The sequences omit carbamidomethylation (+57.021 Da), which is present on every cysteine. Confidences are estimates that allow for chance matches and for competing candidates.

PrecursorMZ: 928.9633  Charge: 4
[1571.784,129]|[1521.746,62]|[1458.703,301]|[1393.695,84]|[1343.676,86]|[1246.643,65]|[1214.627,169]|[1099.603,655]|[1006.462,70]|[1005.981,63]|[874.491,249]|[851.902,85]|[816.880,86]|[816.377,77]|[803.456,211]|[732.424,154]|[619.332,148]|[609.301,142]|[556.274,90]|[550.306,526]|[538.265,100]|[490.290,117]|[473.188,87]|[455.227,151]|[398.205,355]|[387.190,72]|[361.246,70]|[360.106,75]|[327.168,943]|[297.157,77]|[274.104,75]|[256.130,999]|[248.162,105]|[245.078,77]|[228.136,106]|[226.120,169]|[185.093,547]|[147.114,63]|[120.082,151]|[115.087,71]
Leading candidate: [Acetyl]-AAAAAGTATSQRFFQSFSDALIDEDPQAALEELTK - 0.99
PTMs: acetylation on the N-terminus
Chemical formula: C162H250N42O58
Bonds covered: 21 of 34
From protein: Protein SGT1 homolog (SUGT1, Q9Y2Z0)
Residues: 2-36
Assigned peaks:
120.082,Imm-F
147.114,y(1)
185.093,b(2)
226.120,int PQ
228.136,a(3)
245.078,int DE
248.162,y(2)
256.130,b(3)
274.104,int SDA
297.157,int PQA
327.168,b(4)
360.106,int DED
361.246,y(3)
387.190,int SDAL
398.205,b(5)
455.227,b(6)
473.188,int IDED
490.290,y(4)
538.265,b(7)-H2O
550.306,y(10) 2+
556.274,b(7)
609.301,b(8)-H2O
619.332,y(5)
732.424,y(6)
803.456,y(7)
874.491,y(8)
1005.981,b(20)-H2O 2+
1006.462,b(20)-NH3 2+
1099.603,y(10)
1214.627,y(11)
1343.676,y(12)
1393.695,b(14)
1458.703,y(13)
1521.746,b(15)
1571.784,y(14)

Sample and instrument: Taxon: Homo sapiens. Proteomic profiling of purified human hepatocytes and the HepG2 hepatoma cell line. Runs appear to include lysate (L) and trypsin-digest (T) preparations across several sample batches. Experimental condition: method: Q Exactive, LC-MS/MS. Digest: trypsin. Acquired with HCD fragmentation.